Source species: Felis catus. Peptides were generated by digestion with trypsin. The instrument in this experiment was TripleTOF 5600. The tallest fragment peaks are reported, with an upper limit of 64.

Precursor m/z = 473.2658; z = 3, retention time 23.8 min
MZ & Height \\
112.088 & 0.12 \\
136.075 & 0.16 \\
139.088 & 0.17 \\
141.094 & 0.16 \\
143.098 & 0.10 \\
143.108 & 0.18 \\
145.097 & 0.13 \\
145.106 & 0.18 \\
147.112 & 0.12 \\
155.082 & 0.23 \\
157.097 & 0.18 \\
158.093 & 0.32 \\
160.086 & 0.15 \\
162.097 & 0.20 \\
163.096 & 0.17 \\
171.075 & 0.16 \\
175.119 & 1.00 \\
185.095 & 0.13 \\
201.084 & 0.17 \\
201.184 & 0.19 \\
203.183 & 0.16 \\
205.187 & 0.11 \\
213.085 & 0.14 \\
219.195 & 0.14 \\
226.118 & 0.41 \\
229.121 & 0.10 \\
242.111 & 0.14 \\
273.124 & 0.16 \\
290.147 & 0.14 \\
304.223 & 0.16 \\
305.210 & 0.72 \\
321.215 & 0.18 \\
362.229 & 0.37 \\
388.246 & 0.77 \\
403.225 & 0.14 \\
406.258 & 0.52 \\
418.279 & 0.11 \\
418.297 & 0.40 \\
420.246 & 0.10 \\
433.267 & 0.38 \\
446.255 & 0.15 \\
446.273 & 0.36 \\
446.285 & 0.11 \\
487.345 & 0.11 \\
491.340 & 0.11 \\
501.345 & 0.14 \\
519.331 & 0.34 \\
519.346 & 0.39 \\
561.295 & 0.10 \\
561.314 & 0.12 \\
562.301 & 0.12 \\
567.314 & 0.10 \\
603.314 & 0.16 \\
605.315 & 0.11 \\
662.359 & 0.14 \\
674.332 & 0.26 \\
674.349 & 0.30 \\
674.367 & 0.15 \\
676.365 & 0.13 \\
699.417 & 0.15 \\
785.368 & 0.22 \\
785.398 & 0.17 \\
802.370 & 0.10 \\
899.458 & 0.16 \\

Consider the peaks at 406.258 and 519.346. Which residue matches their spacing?
The two peaks differ by 113.088; this matches leucine or isoleucine (L/I), residue mass 113.084.

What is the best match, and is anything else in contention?
[iTRAQ8plex]-TLPQAEALDR - high

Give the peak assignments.
y1 = 175.119 | y2 = 290.147 | y3 = 403.225 | y5 = 603.314 | y6 = 674.349 | y8 = 899.458 | b1 = 406.258 | b2 = 519.346 | y1-NH3 = 158.093 | y2-NH3 = 273.124 | y4-NH3²⁺ = 229.121 | y7-NH3 = 785.368 | imm R-NH3 = 112.088

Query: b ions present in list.
b1 and b2.

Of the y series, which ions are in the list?
y1, y2, y3, y5, y6 and y8.

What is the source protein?
GTP:AMP phosphotransferase AK3, mitochondrial (AK3, A0ABI7WSE2), residues 95 to 104.